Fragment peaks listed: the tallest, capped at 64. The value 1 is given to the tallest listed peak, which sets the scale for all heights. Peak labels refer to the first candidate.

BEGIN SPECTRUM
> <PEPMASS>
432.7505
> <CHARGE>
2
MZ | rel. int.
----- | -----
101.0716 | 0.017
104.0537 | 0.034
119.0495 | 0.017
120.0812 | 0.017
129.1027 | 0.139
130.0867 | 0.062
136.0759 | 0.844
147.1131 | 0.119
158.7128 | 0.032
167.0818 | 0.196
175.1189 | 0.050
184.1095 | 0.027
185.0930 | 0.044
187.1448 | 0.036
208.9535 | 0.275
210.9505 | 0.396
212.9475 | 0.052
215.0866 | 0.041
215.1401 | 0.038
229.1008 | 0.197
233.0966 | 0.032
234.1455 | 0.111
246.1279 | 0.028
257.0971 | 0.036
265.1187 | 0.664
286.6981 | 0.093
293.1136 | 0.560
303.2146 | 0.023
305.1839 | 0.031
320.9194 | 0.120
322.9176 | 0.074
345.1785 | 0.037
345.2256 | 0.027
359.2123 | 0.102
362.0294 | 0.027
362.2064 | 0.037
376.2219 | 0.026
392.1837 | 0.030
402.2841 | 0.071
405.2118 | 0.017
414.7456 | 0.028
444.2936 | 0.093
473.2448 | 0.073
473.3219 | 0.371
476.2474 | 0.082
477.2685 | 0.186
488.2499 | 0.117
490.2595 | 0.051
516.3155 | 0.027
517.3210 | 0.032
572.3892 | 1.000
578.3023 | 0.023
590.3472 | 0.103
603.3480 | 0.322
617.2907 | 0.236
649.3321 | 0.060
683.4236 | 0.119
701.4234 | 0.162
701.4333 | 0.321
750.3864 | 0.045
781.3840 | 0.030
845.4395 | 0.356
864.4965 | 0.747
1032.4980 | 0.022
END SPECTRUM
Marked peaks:
ion	m/z
y1 +K	147.1131
y2 +R	303.2146
y3 +V	402.2841
y4 +A	473.3219
y5 +V	572.3892
y5^2	286.6981
y6 +E	701.4333
b2 +YE	293.1136
b3 +V	392.1837
y1-18	129.1027
y1-17	130.0867
y6-18	683.4236
a2	265.1187
parent	864.4965
imm Y	136.0759
Potential peptides:
1. YEVAVRK, 99%
Modified residues: none
Bonds covered: 6 of 6
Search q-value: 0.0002
Species: Homo sapiens
Residues the ladder does not order: none

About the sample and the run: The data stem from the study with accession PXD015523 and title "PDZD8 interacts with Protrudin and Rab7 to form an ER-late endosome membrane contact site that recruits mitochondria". Derived from Homo sapiens. The study identifies interaction partners of the ER protein PDZD8 and of Protrudin (ZFYVE27) to characterise an ER–late endosome membrane contact site. Endogenous proteins were immunoprecipitated from crosslinked HCT116 cells with anti-PDZD8 or anti-Protrudin antibodies, or without antibody as control, in three biological replicates each, and analysed by label-free mass spectrometry. Recorded for this sample: strain: HCT116; material: cells; treatment: DSP crosslinking; extract: immunoprecipitation, on-bead tryptic digest. The proteins underwent trypsin digestion. Mass spectrometer: Q Exactive Plus. Fragment peaks have been charge-reduced to 1+ wherever their charge could be determined.